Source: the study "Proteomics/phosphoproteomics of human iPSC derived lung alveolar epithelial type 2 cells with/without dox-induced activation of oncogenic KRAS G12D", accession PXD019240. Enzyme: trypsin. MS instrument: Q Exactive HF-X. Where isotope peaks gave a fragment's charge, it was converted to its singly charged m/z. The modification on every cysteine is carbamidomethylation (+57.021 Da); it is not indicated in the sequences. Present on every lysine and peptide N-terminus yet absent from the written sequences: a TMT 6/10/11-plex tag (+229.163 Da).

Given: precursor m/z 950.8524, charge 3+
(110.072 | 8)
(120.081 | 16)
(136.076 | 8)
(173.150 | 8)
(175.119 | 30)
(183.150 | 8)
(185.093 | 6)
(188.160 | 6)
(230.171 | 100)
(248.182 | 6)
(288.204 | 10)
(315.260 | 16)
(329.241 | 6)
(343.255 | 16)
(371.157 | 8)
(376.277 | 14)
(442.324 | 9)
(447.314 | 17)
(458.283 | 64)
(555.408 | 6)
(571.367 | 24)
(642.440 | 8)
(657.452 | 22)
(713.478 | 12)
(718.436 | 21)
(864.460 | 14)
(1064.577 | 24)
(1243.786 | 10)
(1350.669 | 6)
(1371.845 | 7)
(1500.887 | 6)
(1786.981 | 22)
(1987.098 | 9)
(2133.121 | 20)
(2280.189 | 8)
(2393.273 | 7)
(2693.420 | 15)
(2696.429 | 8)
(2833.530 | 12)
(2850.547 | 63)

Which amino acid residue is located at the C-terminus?
R (arginine).

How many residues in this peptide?
Residue count: 22.

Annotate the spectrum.
120.08 imm F, 175.12 y1, 185.09 int SP, 230.17 tag ion, 288.20 y2, 315.26 a1, 343.26 b1, 458.28 b2, 571.37 b3, 718.44 b4, 864.46 y8, 1064.58 y10, 1243.79 b7, 1350.67 y13, 1371.85 b8, 1500.89 b9, 1786.98 b12, 1987.10 b14, 2133.12 y18, 2280.19 y19, 2393.27 y20, 2850.55 precursor

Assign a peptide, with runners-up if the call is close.
IDIFPAKQENGDLSPFSGTSLR
Confidence: confident, 99%

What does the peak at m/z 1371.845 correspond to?
m/z 1371.845 = b8; the first 8 residues (IDIFPAKQ), charge 1+.

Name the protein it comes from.
Isoform 2 of 1-phosphatidylinositol 4,5-bisphosphate phosphodiesterase gamma-1 (PLCG1, P19174-2), residues 1209 to 1230.